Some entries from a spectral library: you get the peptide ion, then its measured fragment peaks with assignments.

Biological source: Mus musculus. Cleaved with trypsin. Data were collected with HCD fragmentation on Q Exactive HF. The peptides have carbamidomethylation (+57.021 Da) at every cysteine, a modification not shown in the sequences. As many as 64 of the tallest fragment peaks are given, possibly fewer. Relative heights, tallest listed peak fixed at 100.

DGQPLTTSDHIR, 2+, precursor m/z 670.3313
120.080 4
127.039 5
127.050 25
129.066 4
129.102 18
130.086 4
136.075 9
142.122 4
145.060 20 a2
145.097 4
147.112 8
171.076 4
172.071 13
173.055 33 b2
175.118 17 y1
183.148 29 int PL-CO
186.086 10 int GQ
187.143 11 int LT-CO
190.081 31
211.143 16 int PL
215.138 8 int LT
230.112 5
242.148 6
254.148 6
273.118 5 a3
283.102 9 b3-H2O
288.201 4 y2
301.113 19 b3
312.191 8 int PLT
398.166 4 b4
415.210 5 y7^2+
425.260 23 y3
447.206 4
511.274 11 y9-H2O^2+
520.278 44 y9^2+
540.289 4 y4
575.303 5 y10-H2O^2+
575.799 7 y10-NH3^2+
584.263 6
627.319 13 y5
635.307 6
635.641 13
635.976 15
636.309 9
660.326 20
660.827 52
661.329 61 prec-H2O^2+
728.366 29 y6
746.850 5
747.353 8
829.413 66 y7
832.373 5
868.423 5
942.497 22 y8
952.459 5
952.959 12
953.459 17
1010.471 5
1021.539 6 y9-H2O
1022.533 6
1039.549 100 y9
1059.500 5
1060.502 5
1124.502 4
Confidence: confident, 99%

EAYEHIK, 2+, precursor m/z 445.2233
129.102 36 y1-H2O
130.086 20 y1-NH3
136.075 85 Imm-Y
147.065 4
147.112 32 y1
149.044 36
155.081 37
167.055 7
173.091 26 a2
174.058 3
175.118 2
183.076 15 b2-H2O
183.148 5
201.086 7 b2
207.112 5
223.063 5
223.154 8 int HI-CO
225.041 9
242.185 2 y2-H2O
244.164 5
249.097 7 int EH-H2O
251.149 14 int HI
260.195 21 y2
265.117 3 int YE-CO
267.107 12 int EH
293.111 3 int YE
303.099 6
318.144 3
324.985 5
327.173 3
336.669 3 y5-NH3^2+
341.016 67
342.995 2
345.183 16 y5^2+
346.138 4 b3-H2O
359.027 100
362.180 3 int EHI-H2O
380.191 9 int EHI
380.701 6 y6^2+
397.254 24 y3
408.882 3
412.159 3 int YEH-H2O
418.865 12
427.208 3
427.870 9
429.087 7
430.170 22 int YEH
436.217 29 prec-H2O^2+
436.875 5
501.208 3 int AYEH
508.286 13 y4-H2O
515.261 4
526.296 26 y4
543.254 5 int YEHI
584.245 8
584.346 3
612.239 15 b5-H2O
653.338 2
671.350 2 y5-H2O
681.303 3
689.359 31 y5
697.326 2
725.323 2 b6-H2O
760.396 7 y6
Confidence: confident, 99%

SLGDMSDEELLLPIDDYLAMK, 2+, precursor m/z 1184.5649
136.075 4 Imm-Y
147.112 5 y1
173.128 11 a2
201.122 9 b2
278.151 6 y2
286.138 3 int LGD
326.170 7 int PID
349.189 10 y3
355.160 4 b4-H2O
373.170 13 b4
374.117 4 int DEE
394.123 3 int DDY
428.212 8
441.196 13 int PIDD
461.149 4 int SDEE
462.272 11 y4
486.201 4 b5-H2O
504.208 4 b5
506.154 3
507.206 4 int IDDY
556.221 3
573.230 3 b6-H2O
574.233 5
576.264 4
578.245 4
604.259 9 int PIDDY
625.335 13 y5
687.320 5
688.257 3 b7-H2O
689.347 5
705.272 3
706.270 5 b7
717.343 14 int PIDDYL
740.361 10 y6
760.387 3
764.237 4
788.379 15
817.299 5 b8-H2O
830.427 4
835.312 4 b8
855.387 8 y7
859.304 3
877.320 6
901.468 4
919.424 5
928.324 3
946.339 9 b9-H2O
964.352 9 b9
990.403 5
1041.410 3
1047.513 3 y9-H2O
1059.423 7 b10-H2O
1065.523 100 y9
1077.435 9 b10
1172.506 4 b11-H2O
1178.607 36 y10
1190.520 5 b11
1291.691 20 y11
1404.776 11 y12
1533.816 5 y13
1662.864 3 y14
1663.856 3 y14 M+1
1777.888 3 y15
1864.922 4 y16
Confidence: confident, 99%

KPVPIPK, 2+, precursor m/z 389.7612
129.065 17
129.102 41 y1-H2O
130.086 21 y1-NH3
132.101 2
136.075 3
143.081 2
147.112 30 y1
158.092 10
169.133 6
171.076 5
175.118 100
183.148 5
189.086 5
195.076 3
197.128 9
199.070 3
211.143 5
212.102 8
216.097 4
217.081 9
226.154 10 b2
240.097 16
243.132 4
244.164 41 y2
258.107 3
260.195 7
268.139 5
273.118 8
277.654 5
290.144 2
294.180 6 int PVP
297.118 3
307.211 5 b3-H2O
308.195 2 b3-NH3
312.129 2
325.222 7 b3
325.714 2 y6^2+
337.164 2
342.176 3
347.166 17
354.164 2
356.155 4
366.192 2
373.182 4
374.166 11
379.269 3
381.248 5 prec-NH3^2+
384.149 4
407.263 7 int PVPI
417.244 4
422.275 3 b4
449.260 2
450.257 4
454.301 17 y4
507.363 2 a5
518.331 3 b5-NH3
535.358 14 b5
553.369 3 y5
554.303 3
561.290 4
648.330 3
650.421 18 y6
683.344 5
712.370 2
Confidence: confident, 99%